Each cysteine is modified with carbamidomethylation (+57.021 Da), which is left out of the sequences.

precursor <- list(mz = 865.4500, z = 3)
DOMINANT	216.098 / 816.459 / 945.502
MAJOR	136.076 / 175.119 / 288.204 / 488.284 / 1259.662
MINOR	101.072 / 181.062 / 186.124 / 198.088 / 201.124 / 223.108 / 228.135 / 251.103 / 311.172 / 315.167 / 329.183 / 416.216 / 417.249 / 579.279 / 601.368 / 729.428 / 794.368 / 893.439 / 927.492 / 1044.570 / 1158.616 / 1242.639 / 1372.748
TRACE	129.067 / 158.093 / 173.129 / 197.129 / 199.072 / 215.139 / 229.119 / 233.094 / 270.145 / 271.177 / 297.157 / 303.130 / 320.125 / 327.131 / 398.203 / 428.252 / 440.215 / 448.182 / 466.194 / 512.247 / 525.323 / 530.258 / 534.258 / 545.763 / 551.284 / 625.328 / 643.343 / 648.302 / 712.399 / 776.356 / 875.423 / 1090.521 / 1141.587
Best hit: YSSQLSQVQSLITNVESQLAEIR via the M+1 peak
P(correct): 80%
Other possibilities: YSSQLSQVQ[Deamidated]SLITNVESQLAEIR (confidence 5%)
Deamidation and a 13C precursor both add about 1 Da.
Neutral mass: 2593.328 Da (M+1 peak)
Peak identities for the first candidate:
| m/z | ion |
|---|---|
| 101.072 | Imm-Q |
| 136.076 | Imm-Y |
| 158.093 | y_1-NH3+ |
| 173.129 | internal-LS-CO |
| 175.119 | y_1+ |
| 197.129 | internal-IT-H2O |
| 198.088 | internal-SQ-H2O |
| 201.124 | internal-LS |
| 215.139 | internal-IT |
| 216.098 | internal-SQ |
| 223.108 | a_2+ |
| 228.135 | internal-QV |
| 229.119 | internal-VE |
| 233.094 | b_2-H2O+ |
| 251.103 | b_2+ |
| 271.177 | y_2-NH3+ |
| 288.204 | y_2+ |
| 297.157 | internal-SQV-H2O |
| 303.130 | internal-SSQ |
| 311.172 | internal-SQL-H2O |
| 315.167 | internal-SQV |
| 320.125 | b_3-H2O+ |
| 329.183 | internal-SQL |
| 416.216 | internal-SSQL |
| 417.249 | y_3+ |
| 428.252 | internal-LSQV |
| 448.182 | b_4-H2O+ |
| 466.194 | b_4+ |
| 488.284 | y_4+ |
| 551.284 | a_5+ |
| 579.279 | b_5+ |
| 601.368 | y_5+ |
| 648.302 | b_6-H2O+ |
| 712.399 | y_6-NH3+ |
| 729.428 | y_6+ |
| 776.356 | b_7-H2O+ |
| 794.368 | b_7+ |
| 816.459 | y_7+ |
| 875.423 | b_8-H2O+ |
| 893.439 | b_8+ |
| 927.492 | y_8-H2O+ |
| 945.502 | y_8+ |
| 1044.570 | y_9+ |
| 1090.521 | b_10-H2O+ |
| 1141.587 | y_10-NH3+ |
| 1158.616 | y_10+ |
| 1242.639 | y_11-NH3+ |
| 1259.662 | y_11+ |
| 1372.748 | y_12+ |

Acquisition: Organism(s): Homo sapiens. Experimental condition: material: peripheral blood mononuclear cells; treatment: inflammatory stimulation; extract: nuclear proteins; method: Q Exactive LC-MS/MS. The enzyme used for digestion was trypsin. Fragmentation method: HCD.